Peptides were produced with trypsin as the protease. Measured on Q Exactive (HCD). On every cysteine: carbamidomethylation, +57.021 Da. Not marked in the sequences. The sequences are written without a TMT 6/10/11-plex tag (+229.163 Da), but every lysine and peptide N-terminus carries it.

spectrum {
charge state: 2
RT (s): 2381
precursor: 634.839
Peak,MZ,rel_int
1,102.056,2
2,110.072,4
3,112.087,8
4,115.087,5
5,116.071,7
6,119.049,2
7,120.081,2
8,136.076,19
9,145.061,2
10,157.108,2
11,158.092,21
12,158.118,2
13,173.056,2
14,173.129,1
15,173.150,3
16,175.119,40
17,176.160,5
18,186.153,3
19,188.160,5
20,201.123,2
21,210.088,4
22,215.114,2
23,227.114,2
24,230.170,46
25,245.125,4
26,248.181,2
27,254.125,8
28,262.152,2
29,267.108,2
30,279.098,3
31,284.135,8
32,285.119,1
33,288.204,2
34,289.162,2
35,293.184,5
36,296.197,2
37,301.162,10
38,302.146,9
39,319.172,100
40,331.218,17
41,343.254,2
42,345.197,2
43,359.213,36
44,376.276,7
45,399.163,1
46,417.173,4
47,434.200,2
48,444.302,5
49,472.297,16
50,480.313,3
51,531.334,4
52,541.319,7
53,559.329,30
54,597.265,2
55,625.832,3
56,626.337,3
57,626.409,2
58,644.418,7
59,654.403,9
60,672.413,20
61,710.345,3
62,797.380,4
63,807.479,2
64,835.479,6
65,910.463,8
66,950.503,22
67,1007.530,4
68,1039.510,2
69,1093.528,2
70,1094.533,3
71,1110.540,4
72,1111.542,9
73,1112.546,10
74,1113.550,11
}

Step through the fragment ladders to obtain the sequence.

Precursor (2+) at m/z 634.839: neutral mass 1267.663 Da.

The y ions, taken from the C-terminus, build up from water plus a proton (19.018):
y1 175.119: +156.101 = R
y2 262.152: +87.033 = S
y3 319.172: +57.020 = G
y4 434.200: +115.028 = D
y5 597.265: +163.065 = Y
y6 710.345: +113.080 = L/I
y7 797.380: +87.035 = S
y8 910.463: +113.083 = L/I
Delta mass, final y ion to intact peptide (MH+): 358.21 = E with the terminal +229.16

b series read N-terminus first; origin at a proton (1.007):
b1 359.213: +358.206 = E with the terminal +229.16
b2 472.297: +113.084 = L/I
b3 559.329: +87.032 = S
b4 672.413: +113.084 = L/I
b5 835.479: +163.066 = Y
b6 950.503: +115.024 = D
b7 1007.530: +57.027 = G
Difference between MH+ less water and the last b ion: 243.13 = possibly R + S

The matching sequence is ELSLYDGSR, which has a calculated mass of 1267.661 Da. The masses do not tell L from I, so that choice is not read from the ladders.

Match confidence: 0.99
Ions assigned:
102.056  imm. E
112.087  imm. R-NH3
136.076  imm. Y
145.061  int(GS)
157.108  y1-H2O
158.092  y1-NH3
173.056  int(DG)
173.129  int(LS-CO)
175.119  y1
201.123  int(LS)
230.170  whole tag
245.125  y2-NH3
262.152  y2
279.098  int(YD)
301.162  y3-H2O
302.146  y3-NH3
319.172  y3
331.218  a1
359.213  b1
417.173  y4-NH3
434.200  y4
444.302  a2
472.297  b2
531.334  a3
541.319  b3-H2O
559.329  b3
597.265  y5
625.832  p-H2O++
626.337  p-H2O++ isotope
644.418  a4
654.403  b4-H2O
672.413  b4
710.345  y6
797.380  y7
807.479  a5
835.479  b5
910.463  y8
950.503  b6
1007.530  b7